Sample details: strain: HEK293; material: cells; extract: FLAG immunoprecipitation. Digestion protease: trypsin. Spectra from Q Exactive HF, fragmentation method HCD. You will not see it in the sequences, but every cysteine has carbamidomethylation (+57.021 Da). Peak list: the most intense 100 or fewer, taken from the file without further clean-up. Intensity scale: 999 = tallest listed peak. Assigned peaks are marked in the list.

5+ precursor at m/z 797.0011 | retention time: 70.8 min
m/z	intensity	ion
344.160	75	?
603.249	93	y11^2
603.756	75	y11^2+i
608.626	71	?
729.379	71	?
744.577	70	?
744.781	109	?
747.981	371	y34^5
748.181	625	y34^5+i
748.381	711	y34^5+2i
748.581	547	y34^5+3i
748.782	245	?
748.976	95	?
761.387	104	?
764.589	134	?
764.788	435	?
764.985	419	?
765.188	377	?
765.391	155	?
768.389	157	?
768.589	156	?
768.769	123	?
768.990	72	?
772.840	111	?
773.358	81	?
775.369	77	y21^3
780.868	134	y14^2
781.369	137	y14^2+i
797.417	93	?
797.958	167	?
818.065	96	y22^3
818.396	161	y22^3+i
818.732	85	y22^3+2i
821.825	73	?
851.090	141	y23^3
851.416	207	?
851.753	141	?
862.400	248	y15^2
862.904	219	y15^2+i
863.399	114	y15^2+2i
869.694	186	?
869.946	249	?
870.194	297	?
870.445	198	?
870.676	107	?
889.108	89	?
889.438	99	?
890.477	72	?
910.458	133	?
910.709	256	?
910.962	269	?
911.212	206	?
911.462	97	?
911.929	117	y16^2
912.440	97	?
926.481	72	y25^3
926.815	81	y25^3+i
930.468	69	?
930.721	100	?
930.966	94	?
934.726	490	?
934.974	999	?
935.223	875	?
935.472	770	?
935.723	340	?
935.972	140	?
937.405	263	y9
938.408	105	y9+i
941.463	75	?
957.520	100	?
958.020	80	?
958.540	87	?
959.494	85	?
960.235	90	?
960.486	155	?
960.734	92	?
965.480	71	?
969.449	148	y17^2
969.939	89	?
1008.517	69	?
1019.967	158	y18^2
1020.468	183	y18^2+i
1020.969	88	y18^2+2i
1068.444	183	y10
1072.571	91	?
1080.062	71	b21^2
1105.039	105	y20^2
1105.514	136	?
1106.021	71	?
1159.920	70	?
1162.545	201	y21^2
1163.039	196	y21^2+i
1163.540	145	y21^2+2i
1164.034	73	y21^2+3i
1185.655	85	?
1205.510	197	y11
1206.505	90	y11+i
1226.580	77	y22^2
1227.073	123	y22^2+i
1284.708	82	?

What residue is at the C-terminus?
Lysine (K)

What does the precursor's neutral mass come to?
3979.969 Da [(m/z − 1.00728) × 5].

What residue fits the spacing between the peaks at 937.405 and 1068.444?
Gap 131.039: methionine (M), residue mass 131.040.

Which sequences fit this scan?
GSTPYGGVKLEDLIVKDGLTDVYNKIHMGSCAENTAK (very strong)